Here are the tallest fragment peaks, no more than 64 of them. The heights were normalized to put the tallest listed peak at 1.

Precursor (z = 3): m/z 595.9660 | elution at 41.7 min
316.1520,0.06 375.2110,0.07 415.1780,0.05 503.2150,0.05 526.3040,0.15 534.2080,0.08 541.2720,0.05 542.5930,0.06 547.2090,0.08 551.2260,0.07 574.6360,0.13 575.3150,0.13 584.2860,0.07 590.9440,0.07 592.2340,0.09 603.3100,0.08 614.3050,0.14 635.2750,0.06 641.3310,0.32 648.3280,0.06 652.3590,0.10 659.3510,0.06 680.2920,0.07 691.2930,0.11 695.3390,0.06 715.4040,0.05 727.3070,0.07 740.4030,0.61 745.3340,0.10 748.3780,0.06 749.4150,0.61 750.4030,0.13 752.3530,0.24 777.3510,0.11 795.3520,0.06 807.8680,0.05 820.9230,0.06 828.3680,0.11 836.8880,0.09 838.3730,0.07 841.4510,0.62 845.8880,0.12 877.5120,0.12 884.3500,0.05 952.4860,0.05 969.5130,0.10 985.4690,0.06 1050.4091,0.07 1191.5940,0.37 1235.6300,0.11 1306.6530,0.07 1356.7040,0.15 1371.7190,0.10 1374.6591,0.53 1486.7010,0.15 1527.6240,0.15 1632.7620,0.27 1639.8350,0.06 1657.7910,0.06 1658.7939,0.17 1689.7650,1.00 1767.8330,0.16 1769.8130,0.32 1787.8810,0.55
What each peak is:
652.3590,y6
749.4150,y7 +P
375.2110,y7 2+
877.5120,y8 +K
1657.7910,y14
551.2260,b4
795.3520,b6 +PF
534.2080,b4-NH3
584.2860,b5-CH4SO
777.3510,b6-H2O
574.6360,precursor-CH4SO 3+
Putative peptide: KM[+15.9949]M[+15.9949]QPFNKPSGTFIK [90%]
Mods: oxidation on M2 and oxidation on M3; Elemental formula: C80H128N20O22S2; Share of listed intensity explained: 15%; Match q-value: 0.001; Source protein: DBIRD complex subunit ZNF326 (ZNF326, Q5BKZ1); Protein positions: 240-254; Protein's organism: Homo sapiens; Neutral mass: 1784.876 Da

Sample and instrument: The specimen is from Homo sapiens. Sample details: material: esophageal biopsy. The sample was digested using trypsin. Recorded on timsTOF Pro 2.